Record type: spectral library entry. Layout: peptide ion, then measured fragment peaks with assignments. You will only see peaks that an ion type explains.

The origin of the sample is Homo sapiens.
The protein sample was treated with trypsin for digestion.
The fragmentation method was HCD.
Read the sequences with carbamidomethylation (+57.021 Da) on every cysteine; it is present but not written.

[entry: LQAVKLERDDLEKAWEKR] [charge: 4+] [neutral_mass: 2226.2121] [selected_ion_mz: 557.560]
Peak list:
159.09 20 (immonium W), 175.12 60 (y1+), 200.10 12 (internal QA), 215.14 21 (internal LE-CO), 225.12 28 (b2-NH3+), 242.15 61 (b2+)
243.13 10 (internal LE), 303.21 66 (y2+), 309.67 10 (y4++), 313.19 19 (b3+), 345.19 17 (y5++), 409.24 26 (y6++)
432.26 31 (y3+), 587.82 12 (y9++), 606.00 26 (y14+++), 618.34 91 (y4+), 639.02 10 (y15+++), 645.33 31 (y10++)
662.70 54 (y16+++), 689.37 100 (y5+), 705.38 21 (y17+++), 723.38 11 (y11++), 787.90 19 (y12++), 817.47 24 (y6+)
844.44 42 (y13++), 908.49 42 (y14++), 946.52 10 (y7+), 958.03 17 (y15++)
Conf.: confident, 99%

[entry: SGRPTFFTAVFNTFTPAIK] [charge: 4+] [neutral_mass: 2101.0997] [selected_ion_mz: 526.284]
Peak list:
145.10 11 (internal TA-CO), 147.11 13 (y1+), 169.10 20 (internal PA), 171.11 10 (internal AV), 173.09 24 (internal TA), 214.65 10 (y4++)
216.10 8 (internal NT), 219.15 13 (internal VF-CO), 221.13 14 (internal TF-CO), 231.11 11 (internal TF-H2O), 247.14 7 (internal VF), 249.12 11 (internal TF)
260.20 22 (y2+), 262.12 17 (internal FN), 270.14 12 (internal TPA), 272.16 15 (internal TAV), 282.18 14 (internal PAI), 301.16 15 (b3+)
331.23 10 (y3+), 345.16 9 (internal FNT-H2O), 363.17 7 (internal FNT), 380.22 8 (y7-H2O++), 397.20 12 (b7++), 428.29 100 (y4+)
437.25 8 (y8-H2O++), 438.72 17 (b8-H2O++), 447.73 18 (b8++), 474.24 38 (b9-H2O++), 481.25 11 (b5-H2O+), 483.25 14 (b9++)
499.26 32 (b5+), 510.78 10 (y9-H2O++), 511.32 11 (y5-H2O+), 523.77 12 (b10-H2O++), 529.33 66 (y5+), 532.78 8 (b10++)
618.34 33 (a6+), 646.33 92 (b6+), 658.39 7 (y6-H2O+), 676.40 43 (y6+), 759.44 7 (y7-H2O+), 765.41 13 (a7+)
777.45 23 (y7+), 793.40 32 (b7+), 873.48 20 (y8-H2O+), 876.43 11 (b8-H2O+), 891.49 19 (y8+), 894.45 9 (b8+)
965.48 42 (b9+), 1020.55 19 (y9-H2O+), 1021.55 20 (y9-H2O+ iso1), 1036.56 9 (a10+), 1038.56 16 (y9+), 1046.54 8 (b10-H2O+)
1064.55 32 (b10+)
Conf.: confident, 99%